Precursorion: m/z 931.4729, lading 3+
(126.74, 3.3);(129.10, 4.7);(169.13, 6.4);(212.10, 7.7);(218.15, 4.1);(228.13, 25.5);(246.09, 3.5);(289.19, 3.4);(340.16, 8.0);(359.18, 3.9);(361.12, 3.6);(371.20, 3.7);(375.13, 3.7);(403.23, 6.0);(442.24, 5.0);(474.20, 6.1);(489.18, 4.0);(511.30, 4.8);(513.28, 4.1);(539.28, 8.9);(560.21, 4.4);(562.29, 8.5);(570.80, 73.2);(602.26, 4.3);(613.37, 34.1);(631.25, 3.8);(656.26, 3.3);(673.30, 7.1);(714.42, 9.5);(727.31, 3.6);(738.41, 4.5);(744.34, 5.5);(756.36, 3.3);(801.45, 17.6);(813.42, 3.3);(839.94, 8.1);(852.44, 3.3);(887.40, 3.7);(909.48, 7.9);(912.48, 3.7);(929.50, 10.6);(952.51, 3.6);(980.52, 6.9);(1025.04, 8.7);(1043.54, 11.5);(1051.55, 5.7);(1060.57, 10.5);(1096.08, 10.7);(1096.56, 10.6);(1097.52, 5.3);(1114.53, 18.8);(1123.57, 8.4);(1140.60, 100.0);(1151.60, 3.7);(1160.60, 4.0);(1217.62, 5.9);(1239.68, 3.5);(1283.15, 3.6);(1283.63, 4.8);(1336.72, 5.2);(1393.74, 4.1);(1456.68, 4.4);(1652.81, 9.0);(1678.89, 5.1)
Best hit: INMDQAAGNKAPSTGPVPNQSTPLNAAK
Match probability: 99%
Mods: none | Elemental formula: C117H194N36O41S | Intensity explained: 85% | Backbone bonds with an ion: 19 of 27 | Protein: Uncharacterized protein (Amuc_1731, B2UMJ3) | Location: 33-60 | Neutral mass: 2791.397 Da | Residues whose order the peaks leave open: I1-N2, G8-A11, P12-T14, P23-L24, A27-K28
Ions assigned: y1-H2O (129.10), internal-PN (212.10), y2 (218.15), b2 (228.13), internal-NM (246.09), y3 (289.19), internal-PNQ (340.16), b3 (359.18), internal-NMD (361.12), internal-AGNK (371.20), internal-MDQ (375.13), y4 (403.23), b4 (474.20), internal-NMDQ (489.18), y10-H2O^2 (513.28), internal-PSTGPV (539.28), y11-NH3^2 (562.29), y11^2 (570.80), b5 (602.26), y6 (613.37), b6-NH3 (656.26), b6 (673.30), y7 (714.42), b7-NH3 (727.31), b7 (744.34), y8 (801.45), y17^2 (839.94), y9-NH3 (912.48), y9 (929.50), y21^2 (1025.04), y10 (1043.54), y22-H2O^2 (1051.55), y22^2 (1060.57), y23^2 (1096.08), b11 (1114.53), y11-NH3 (1123.57), y11 (1140.60), y24-NH3^2 (1151.60), y25^2 (1217.62), y12 (1239.68), y26^2 (1283.15), y13 (1336.72), y14 (1393.74), b15 (1456.68), b17 (1652.81), y17 (1678.89)

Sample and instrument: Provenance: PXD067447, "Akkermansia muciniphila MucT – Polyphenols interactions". organism=Akkermansia muciniphila ATCC BAA-835. Recorded for this sample: strain: MucT (ATCC BAA-835); material: cells; medium: basal medium; treatment: vehicle control; time: 21 h. The proteins were cleaved with trypsin. MS/MS on Orbitrap Exploris 480, fragmentation by HCD.